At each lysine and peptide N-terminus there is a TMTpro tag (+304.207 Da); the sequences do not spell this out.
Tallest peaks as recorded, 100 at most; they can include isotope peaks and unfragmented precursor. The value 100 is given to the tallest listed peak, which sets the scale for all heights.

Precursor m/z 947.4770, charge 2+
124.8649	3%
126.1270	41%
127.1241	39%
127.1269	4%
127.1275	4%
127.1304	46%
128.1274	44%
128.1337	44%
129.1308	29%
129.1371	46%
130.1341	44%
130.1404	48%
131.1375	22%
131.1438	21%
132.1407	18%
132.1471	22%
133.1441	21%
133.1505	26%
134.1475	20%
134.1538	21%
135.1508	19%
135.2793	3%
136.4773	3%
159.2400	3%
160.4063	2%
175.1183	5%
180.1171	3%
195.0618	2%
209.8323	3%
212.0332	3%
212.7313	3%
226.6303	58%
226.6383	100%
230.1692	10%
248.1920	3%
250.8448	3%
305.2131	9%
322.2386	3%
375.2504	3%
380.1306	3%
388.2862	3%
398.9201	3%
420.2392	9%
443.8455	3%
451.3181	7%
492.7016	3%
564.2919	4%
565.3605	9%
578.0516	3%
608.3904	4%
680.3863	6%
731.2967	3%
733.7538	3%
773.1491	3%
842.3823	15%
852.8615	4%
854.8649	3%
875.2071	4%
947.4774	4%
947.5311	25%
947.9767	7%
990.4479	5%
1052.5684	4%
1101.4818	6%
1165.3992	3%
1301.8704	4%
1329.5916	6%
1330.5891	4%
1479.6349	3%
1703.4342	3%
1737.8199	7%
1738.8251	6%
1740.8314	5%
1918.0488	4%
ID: DGSYDMQIDNK
P(correct): 99%
Theoretical neutral mass: 1892.9435 Da
Mass error: -2.2 ppm
Intensity explained: 68%
Bonds covered: 7 of 10
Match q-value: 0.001
Protein: Methylcrotonoyl-CoA carboxylase subunit alpha, mitochondrial (Mccc1, Q99MR8)
Taxon: Mus musculus
Residues the ladder does not order: G2-S3, Y4-D5, M6-Q7
Fragment ions: 451.3181 y1 | 565.3605 y2 | 680.3863 y3 | 1052.5684 y6 | 420.2392 b1 | 564.2919 b3 | 842.3823 b5 | 1101.4818 b7 | 1329.5916 b9 | 947.4774 prec++ | 305.2131 intact tag | 126.1270 reporter ion | 127.1241 reporter ion | 127.1269 reporter ion | 127.1275 reporter ion | 127.1304 reporter ion | 128.1274 reporter ion | 128.1337 reporter ion | 129.1308 reporter ion | 129.1371 reporter ion | 130.1341 reporter ion | 130.1404 reporter ion | 131.1375 reporter ion | 131.1438 reporter ion | 132.1407 reporter ion | 132.1471 reporter ion | 133.1441 reporter ion | 133.1505 reporter ion | 134.1475 reporter ion | 134.1538 reporter ion | 135.1508 reporter ion | 947.9767 prec++ M+1 | 1330.5891 b9 M+1

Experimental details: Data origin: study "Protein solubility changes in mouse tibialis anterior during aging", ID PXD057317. Sampled organism(s): Mus musculus. Sample conditions: material: tibialis anterior muscle; fraction: 54. Digestion enzyme: trypsin. Tandem mass spectra were obtained on Orbitrap Exploris 480 by means of HCD fragmentation.